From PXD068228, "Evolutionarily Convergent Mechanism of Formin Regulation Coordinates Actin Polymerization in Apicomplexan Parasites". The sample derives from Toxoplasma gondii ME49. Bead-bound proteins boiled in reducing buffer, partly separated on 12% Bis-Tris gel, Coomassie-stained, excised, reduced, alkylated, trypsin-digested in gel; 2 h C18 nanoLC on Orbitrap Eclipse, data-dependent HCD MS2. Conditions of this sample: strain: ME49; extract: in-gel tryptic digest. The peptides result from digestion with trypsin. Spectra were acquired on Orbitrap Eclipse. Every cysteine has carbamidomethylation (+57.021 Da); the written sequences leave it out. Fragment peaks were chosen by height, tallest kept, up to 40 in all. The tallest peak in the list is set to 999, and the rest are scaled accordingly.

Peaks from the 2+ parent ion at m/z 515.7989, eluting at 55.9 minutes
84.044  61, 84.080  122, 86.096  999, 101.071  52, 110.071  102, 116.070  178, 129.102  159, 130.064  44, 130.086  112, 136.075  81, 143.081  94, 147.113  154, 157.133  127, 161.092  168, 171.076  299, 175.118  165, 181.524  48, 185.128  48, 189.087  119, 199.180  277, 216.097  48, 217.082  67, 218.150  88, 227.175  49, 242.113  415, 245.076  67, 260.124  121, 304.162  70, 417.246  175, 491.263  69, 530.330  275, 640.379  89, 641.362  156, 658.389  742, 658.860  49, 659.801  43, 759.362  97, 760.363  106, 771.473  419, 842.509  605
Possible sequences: {"STAIQLLER": "99%"}
Mods: none | Explained intensity: 76% | Backbone bonds with an ion: 7 of 8 | Source protein: ATP-binding cassette transporter ABC.B1 (ABCB1, A0A125YSH6) | Protein positions: 1118-1126 | Protein's organism: Toxoplasma gondii | Neutral mass: 1029.583 Da
Labelled peaks:
84.044  61 imm(E-18), 84.080  122 n/a, 86.096  999 imm(L/I), 101.071  52 imm(Q), 110.071  102 n/a, 116.070  178 n/a, 129.102  159 n/a, 130.064  44 n/a, 130.086  112 n/a, 136.075  81 n/a, 143.081  94 n/a, 147.113  154 n/a, 157.133  127 int AI-28, 161.092  168 a2, 171.076  299 b2-18, 175.118  165 y1, 181.524  48 n/a, 185.128  48 int AI, 189.087  119 b2, 199.180  277 int LL-28, 216.097  48 n/a, 217.082  67 n/a, 218.150  88 n/a, 227.175  49 int LL, 242.113  415 b3-18, 245.076  67 n/a, 260.124  121 b3, 304.162  70 y2, 417.246  175 y3, 491.263  69 n/a, 530.330  275 y4, 640.379  89 y5-18, 641.362  156 y5-17, 658.389  742 y5, 658.860  49 n/a, 659.801  43 n/a, 759.362  97 n/a, 760.363  106 n/a, 771.473  419 y6, 842.509  605 y7